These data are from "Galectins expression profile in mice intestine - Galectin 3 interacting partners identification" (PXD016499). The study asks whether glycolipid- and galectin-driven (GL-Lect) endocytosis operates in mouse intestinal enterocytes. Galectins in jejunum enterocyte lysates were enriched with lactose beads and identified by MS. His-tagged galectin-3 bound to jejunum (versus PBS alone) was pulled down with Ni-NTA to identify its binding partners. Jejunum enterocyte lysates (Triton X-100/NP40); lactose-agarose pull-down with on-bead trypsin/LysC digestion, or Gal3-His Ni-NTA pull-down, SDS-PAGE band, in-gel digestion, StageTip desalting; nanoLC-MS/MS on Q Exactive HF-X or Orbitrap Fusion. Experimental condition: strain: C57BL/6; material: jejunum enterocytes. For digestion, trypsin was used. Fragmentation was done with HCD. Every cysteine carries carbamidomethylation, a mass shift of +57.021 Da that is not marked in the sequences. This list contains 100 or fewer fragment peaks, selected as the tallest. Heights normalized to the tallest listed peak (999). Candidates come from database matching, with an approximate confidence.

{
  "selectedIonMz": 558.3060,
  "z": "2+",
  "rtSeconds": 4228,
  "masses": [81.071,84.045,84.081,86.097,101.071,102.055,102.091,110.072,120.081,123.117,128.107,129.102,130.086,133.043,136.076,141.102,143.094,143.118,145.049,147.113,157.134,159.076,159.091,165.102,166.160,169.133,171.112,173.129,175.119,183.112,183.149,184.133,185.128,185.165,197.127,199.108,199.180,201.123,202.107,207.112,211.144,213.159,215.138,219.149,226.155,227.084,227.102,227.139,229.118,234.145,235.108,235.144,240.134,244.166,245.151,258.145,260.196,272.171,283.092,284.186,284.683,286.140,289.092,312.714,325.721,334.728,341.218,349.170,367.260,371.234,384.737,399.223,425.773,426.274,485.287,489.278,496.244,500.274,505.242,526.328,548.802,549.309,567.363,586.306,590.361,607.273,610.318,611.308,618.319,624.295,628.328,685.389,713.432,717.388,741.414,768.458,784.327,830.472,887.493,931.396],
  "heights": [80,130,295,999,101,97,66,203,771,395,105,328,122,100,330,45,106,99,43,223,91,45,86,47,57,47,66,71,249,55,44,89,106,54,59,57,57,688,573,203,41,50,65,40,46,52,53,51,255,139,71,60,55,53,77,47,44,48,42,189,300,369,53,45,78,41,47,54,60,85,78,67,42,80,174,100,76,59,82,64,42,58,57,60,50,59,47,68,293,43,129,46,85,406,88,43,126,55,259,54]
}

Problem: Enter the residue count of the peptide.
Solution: It has 10 residues.

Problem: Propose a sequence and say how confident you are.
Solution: DLGLVENSIR
Reliability: 99%

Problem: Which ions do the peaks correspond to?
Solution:
E-H2O immonium	84.045
L/I immonium	86.097
E immonium	102.055
y1	175.119
a2	201.123
b2	229.118
a3	258.145
b3	286.140
b4	399.223
y4	489.278
y5	618.319
y6	717.388
y7	830.472
y8	887.493